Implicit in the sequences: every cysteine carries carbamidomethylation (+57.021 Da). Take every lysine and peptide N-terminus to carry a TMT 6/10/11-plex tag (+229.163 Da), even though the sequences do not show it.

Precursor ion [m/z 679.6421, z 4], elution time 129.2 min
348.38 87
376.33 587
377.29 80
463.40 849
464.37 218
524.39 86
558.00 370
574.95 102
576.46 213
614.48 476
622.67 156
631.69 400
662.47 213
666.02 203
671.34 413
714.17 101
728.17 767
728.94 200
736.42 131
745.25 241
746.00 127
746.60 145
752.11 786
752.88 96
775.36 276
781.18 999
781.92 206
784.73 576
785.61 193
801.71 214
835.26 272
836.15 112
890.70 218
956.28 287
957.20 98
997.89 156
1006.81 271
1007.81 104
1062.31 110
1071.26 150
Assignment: DPTLTDELLNILTELTQLSK
Conf.: 90%
Modified residues: only the fixed ones
Theoretical neutral mass: 2714.5359 Da
Precursor mass error: +1.2 ppm
Matched intensity: 61%
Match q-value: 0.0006
Protein match: Acetyl-CoA carboxylase 1 (Acaca, Q5SWU9)
Neutral mass: 2714.539 Da
Order not shown by the fragments: D1-L8, E14-L15
Annotation:
y1 376.33
y2 463.40
y3 576.46
y7^2+ 524.39
y8^2+ 574.95
y9^2+ 631.69
y11^2+ 745.25
y12^2+ 801.71
b8^2+ 558.00
b9^2+ 614.48
b10^2+ 671.34
b11^2+ 728.17
b12^2+ 784.73
b13^2+ 835.26
b15^2+ 956.28
b16^2+ 1006.81
b10-18^2+ 662.47
b14-18^2+ 890.70
y1 M+1 377.29
y2 M+1 464.37

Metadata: The biological source of the sample is Mus musculus. The sample: strain: CL4 TCR transgenic BALB/c; material: CD8+ cytotoxic T cells; medium: IL-2 medium; extract: streptavidin pull-down of APEX2 biotinylated proteins. Digestion was done with trypsin. Which instrument and fragmentation? Orbitrap Fusion and CID. Fragments were measured at unit resolution, so match them within 0.5 m/z.